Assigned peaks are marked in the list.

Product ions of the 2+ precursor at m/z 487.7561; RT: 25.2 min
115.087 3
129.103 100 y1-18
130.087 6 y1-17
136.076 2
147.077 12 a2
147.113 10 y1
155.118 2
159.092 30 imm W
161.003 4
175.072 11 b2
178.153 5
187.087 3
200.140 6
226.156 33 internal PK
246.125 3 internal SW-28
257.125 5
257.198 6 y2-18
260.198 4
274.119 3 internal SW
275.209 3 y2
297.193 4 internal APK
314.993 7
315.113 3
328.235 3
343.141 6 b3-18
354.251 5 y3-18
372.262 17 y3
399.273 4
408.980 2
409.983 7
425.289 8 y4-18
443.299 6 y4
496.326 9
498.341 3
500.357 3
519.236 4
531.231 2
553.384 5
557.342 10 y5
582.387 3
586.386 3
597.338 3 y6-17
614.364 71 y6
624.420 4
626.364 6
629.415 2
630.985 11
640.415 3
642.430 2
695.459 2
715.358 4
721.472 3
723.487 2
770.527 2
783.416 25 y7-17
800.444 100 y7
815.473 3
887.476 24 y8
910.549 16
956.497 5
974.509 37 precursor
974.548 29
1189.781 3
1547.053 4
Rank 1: SSWGNAPKK
Reliability: very high, 99%
PTMs: none
Calculated mass: 973.4981 Da
Error: -0.5 ppm
Matched intensity: 73%
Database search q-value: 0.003
Protein: Trinucleotide repeat-containing gene 6C protein (TNRC6C, Q9HCJ0)

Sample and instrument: Material from Homo sapiens was analysed. Recorded for this sample: strain: ECN90 beta-cell line; material: pancreatic beta cells; treatment: interferon-alpha; fraction: even HPLC fractions pool. The peptides were measured without protease digestion. Run on Q Exactive HF.